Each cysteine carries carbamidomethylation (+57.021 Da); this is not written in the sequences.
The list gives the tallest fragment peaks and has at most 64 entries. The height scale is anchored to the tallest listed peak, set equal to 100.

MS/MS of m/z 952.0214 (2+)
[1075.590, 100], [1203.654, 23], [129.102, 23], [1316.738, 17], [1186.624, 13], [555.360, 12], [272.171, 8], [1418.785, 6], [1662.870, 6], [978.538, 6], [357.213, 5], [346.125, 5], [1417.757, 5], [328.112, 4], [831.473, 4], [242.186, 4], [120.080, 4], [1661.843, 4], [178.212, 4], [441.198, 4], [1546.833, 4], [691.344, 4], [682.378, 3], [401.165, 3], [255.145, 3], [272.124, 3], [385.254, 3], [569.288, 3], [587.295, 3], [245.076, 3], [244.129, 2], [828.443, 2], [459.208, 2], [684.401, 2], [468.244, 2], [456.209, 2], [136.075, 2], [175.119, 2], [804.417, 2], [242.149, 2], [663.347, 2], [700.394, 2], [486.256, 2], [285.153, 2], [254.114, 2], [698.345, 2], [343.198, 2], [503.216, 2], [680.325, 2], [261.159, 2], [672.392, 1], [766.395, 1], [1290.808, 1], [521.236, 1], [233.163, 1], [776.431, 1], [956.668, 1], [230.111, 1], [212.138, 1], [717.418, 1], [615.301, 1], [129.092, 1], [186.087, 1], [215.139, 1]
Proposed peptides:
1) LKDETLQPFFEGLLPR (confidence 99%)
Elemental formula: C89H139N21O25
Explained intensity: 77%
Peak assignments: 175.119 [y1], 272.171 [y2], 385.254 [y3], 555.360 [y5], 684.401 [y6], 831.473 [y7], 978.538 [y8], 1075.590 [y9], 1203.654 [y10], 1316.738 [y11], 1417.757 [y12], 1546.833 [y13], 1661.843 [y14], 242.186 [b2], 357.213 [b3], 486.256 [b4], 587.295 [b5], 700.394 [b6], 828.443 [b7], 255.145 [y2-NH3], 1186.624 [y10-NH3], 468.244 [b4-H2O], 569.288 [b5-H2O], 682.378 [b6-H2O], 672.392 [a6], 215.139 [int. TL], 242.149 [int. LQ], 244.129 [int. KD], 245.076 [int. DE], 328.112 [int. DET-H2O], 343.198 [int. TLQ], 346.125 [int. DET], 459.208 [int. DETL], 521.236 [int. PFFE], 691.344 [int. PFFEGL], 120.080 [Imm-F]

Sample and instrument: Sample conditions: material: cells. Proteins were proteolysed with trypsin. Acquisition was done on Orbitrap Fusion Lumos.